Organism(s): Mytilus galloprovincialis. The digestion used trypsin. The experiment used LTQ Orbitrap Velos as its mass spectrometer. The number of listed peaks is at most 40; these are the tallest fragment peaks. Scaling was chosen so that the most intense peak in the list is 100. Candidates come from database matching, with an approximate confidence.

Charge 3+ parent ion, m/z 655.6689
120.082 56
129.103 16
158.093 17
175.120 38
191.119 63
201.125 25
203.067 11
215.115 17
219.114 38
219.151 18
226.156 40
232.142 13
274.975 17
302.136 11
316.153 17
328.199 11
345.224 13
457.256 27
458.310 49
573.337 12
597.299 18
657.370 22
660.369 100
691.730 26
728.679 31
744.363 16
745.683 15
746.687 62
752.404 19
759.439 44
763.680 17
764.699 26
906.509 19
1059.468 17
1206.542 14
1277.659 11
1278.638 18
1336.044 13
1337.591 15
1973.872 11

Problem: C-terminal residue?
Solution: Arginine, written R.

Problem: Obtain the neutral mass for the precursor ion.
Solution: It comes to 1963.985 Da, via (m/z − 1.00728) × 3.

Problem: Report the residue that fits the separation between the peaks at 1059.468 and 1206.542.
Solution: The step is 147.074; phenylalanine (F) has residue mass 147.068 and matches it.

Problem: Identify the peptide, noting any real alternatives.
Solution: FAEDPKGGEQFVSDILGR
How sure: near certain, 99%

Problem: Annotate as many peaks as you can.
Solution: 660.369 -> y6, 191.119 -> a2, 120.082 -> Imm-F, 458.310 -> y4, 759.439 -> y7, 226.156 -> int PK, 219.114 -> b2, 175.120 -> y1, 906.509 -> y8, 597.299 -> int PKGGEQ, 158.093 -> y1-NH3, 215.115 -> y2-NH3, 316.153 -> int SDI, 1059.468 -> b10, 1206.542 -> b11, 345.224 -> y3, 232.142 -> y2, 573.337 -> y5, 1277.659 -> y12, 328.199 -> y3-NH3, 203.067 -> int SD, 302.136 -> int VSD

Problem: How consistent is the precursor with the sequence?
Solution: +10.6 ppm, based on a calculated m/z of 655.6619.

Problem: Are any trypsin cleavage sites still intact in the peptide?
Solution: 1 missed: after K6.

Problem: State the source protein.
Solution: 3-hydroxyacyl-CoA dehydrogenase (MGAL_10B063718, A0A8B6DN32), residues 77 to 94.